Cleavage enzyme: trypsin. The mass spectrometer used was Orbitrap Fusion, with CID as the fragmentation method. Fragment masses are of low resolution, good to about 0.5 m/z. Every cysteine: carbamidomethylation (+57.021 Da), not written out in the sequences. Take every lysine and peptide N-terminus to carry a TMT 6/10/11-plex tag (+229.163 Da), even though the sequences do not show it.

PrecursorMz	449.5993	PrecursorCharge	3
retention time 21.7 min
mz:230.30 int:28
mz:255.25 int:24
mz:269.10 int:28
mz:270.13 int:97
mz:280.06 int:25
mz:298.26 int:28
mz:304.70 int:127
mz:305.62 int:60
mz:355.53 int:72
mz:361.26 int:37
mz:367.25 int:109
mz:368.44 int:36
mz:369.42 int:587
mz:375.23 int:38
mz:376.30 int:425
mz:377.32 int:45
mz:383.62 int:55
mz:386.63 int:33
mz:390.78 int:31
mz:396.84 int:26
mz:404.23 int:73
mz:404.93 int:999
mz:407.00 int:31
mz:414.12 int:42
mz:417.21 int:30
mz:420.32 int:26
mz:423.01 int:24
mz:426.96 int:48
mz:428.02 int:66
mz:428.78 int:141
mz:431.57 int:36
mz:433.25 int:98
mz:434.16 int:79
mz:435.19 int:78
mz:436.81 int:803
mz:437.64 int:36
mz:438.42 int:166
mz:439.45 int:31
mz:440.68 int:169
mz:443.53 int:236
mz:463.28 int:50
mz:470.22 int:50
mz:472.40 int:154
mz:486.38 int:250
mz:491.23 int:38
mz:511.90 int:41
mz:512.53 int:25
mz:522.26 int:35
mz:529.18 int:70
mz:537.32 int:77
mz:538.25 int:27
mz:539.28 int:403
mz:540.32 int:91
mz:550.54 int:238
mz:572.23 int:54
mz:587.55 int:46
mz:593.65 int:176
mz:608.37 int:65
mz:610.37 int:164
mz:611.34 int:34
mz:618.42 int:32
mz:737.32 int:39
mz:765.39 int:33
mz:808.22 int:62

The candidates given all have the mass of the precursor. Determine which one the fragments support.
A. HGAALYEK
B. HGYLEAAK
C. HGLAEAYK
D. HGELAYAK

C. b and y ions that find a matching peak: 6 for A, 5 for B, 16 for C and 8 for D.

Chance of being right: 99%
Interpreted peaks:
270.13	y2++
304.70	b4++
367.25	b1
368.44	b1 iso1
369.42	b5++
376.30	y1
377.32	y1 iso1
404.93	b6++
486.38	b7++
522.26	y2-NH3
537.32	b3
538.25	b3 iso1
539.28	y2
540.32	y2 iso1
608.37	b4
610.37	y3
611.34	y3 iso1
737.32	b5